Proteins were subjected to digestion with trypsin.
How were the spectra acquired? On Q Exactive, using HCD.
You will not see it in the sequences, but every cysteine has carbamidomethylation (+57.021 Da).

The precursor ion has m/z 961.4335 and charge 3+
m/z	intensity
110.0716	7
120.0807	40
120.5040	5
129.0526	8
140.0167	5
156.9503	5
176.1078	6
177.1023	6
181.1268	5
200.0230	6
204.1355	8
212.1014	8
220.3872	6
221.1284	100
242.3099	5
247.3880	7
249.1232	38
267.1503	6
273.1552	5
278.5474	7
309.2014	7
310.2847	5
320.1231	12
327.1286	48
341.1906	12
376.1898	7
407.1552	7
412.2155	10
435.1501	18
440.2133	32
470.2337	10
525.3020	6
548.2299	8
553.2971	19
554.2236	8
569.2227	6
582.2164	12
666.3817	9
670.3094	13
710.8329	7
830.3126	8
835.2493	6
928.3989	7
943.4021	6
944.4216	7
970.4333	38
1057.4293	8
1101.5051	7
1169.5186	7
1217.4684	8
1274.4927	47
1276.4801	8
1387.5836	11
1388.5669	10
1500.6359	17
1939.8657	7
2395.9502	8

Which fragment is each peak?
204.14 y2, 341.19 y3, 470.23 y4, 670.31 y6, 928.40 y8, 1057.43 y9, 1217.47 y10, 1274.49 y11, 1387.58 y12, 1500.64 y13, 1939.87 y17, 970.43 y17++, 249.12 b2, 943.40 b8, 221.13 a2, 212.10 internal-PN, 320.12 internal-FGD, 327.13 internal-PND, 435.15 internal-FGDD, 440.21 internal-IPND, 553.30 internal-PNDIL, 666.38 internal-PNDILI, 110.07 immonium H, 120.08 immonium F

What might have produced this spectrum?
{"TFFGDDFIPNDILIGCEEEAEEHGK": "99%"}

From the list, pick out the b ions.
b2 and b8.

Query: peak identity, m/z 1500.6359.
m/z 1500.6359 is due to y13, that is, the last 13 residues (LIGCEEEAEEHGK), charge 1+.

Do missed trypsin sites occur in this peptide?
It has none.

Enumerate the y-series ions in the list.
y2, y3, y4, y6, y8, y9, y10, y11, y12, y13 and y17.